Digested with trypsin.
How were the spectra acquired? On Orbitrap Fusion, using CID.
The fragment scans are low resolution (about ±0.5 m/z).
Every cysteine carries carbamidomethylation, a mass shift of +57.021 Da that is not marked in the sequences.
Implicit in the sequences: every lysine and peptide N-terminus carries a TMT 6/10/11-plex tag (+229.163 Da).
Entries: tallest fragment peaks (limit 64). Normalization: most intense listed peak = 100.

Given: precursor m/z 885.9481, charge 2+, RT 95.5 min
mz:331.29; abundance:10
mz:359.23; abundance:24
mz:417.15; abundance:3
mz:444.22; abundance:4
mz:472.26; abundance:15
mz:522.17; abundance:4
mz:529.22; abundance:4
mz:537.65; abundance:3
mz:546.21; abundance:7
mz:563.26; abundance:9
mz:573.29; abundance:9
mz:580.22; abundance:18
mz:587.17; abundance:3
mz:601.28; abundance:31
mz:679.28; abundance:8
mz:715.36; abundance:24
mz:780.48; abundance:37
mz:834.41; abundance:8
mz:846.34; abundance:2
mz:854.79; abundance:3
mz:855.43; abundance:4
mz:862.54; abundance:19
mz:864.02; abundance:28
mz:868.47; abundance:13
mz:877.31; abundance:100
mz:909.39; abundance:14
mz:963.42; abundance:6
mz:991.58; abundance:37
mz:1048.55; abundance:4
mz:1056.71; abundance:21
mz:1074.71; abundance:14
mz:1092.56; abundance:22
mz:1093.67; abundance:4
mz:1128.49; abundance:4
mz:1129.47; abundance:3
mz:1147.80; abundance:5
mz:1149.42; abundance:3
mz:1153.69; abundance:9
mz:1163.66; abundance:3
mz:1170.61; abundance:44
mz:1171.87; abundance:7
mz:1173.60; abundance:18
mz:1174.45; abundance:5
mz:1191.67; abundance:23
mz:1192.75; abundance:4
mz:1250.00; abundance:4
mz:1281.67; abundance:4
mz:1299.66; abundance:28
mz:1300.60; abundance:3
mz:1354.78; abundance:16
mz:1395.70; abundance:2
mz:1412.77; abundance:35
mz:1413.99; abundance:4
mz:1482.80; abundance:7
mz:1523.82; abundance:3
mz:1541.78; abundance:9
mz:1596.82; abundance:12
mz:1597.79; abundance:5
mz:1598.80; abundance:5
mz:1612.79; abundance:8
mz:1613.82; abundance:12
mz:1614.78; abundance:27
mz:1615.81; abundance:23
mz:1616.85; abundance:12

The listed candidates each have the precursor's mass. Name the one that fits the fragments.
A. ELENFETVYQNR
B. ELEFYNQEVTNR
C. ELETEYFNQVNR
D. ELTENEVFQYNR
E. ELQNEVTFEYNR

A: ELENFETVYQNR.

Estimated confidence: 0.99
Assigned peaks:
* 331.29 = a1
* 359.23 = b1
* 417.15 = y3
* 444.22 = a2
* 472.26 = b2
* 563.26 = y4-NH3
* 573.29 = a3
* 580.22 = y4
* 601.28 = b3
* 679.28 = y5
* 715.36 = b4
* 780.48 = y6
* 862.54 = b5
* 877.31 = prec-H2O++
* 909.39 = y7
* 991.58 = b6
* 1056.71 = y8
* 1074.71 = b7-H2O
* 1092.56 = b7
* 1093.67 = b7 13C
* 1163.66 = a8
* 1170.61 = y9
* 1173.60 = b8-H2O
* 1174.45 = b8-H2O 13C
* 1191.67 = b8
* 1192.75 = b8 13C
* 1281.67 = y10-H2O
* 1299.66 = y10
* 1300.60 = y10 13C
* 1354.78 = b9
* 1395.70 = y11-NH3
* 1412.77 = y11
* 1482.80 = b10
* 1596.82 = b11
* 1597.79 = b11 13C